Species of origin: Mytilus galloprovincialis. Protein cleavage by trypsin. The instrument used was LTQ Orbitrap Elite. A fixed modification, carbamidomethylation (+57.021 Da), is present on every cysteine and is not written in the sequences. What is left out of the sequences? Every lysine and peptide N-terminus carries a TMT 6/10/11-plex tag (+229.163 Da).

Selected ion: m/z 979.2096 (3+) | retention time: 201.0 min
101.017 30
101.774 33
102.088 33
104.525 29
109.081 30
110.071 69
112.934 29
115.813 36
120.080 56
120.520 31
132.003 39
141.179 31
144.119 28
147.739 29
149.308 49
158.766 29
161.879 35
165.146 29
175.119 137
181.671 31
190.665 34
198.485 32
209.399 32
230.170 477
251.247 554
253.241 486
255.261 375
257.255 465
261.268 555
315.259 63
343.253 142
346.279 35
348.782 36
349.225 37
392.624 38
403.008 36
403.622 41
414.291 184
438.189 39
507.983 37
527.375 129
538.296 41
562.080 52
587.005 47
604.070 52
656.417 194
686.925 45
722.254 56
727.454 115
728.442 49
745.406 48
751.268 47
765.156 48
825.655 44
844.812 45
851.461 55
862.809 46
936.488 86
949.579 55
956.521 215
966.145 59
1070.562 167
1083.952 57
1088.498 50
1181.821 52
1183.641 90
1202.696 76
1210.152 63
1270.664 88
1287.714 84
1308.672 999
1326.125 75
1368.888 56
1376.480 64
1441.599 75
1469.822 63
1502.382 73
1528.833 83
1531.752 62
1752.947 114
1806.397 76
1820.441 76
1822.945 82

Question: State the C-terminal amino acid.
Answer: Arginine [R].

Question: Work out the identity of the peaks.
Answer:
  120.080 imm. F
  175.119 y1
  230.170 whole tag
  315.259 a1
  343.253 b1
  414.291 b2
  527.375 b3
  656.417 b4
  727.454 b5
  936.488 y7
  956.521 b7
  1070.562 b8
  1183.641 b9
  1270.664 b10
  1308.672 y10
  1752.947 y12

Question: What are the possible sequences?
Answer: LALEANDNISKPFQCLEFLVR
Confidence in the match: 99%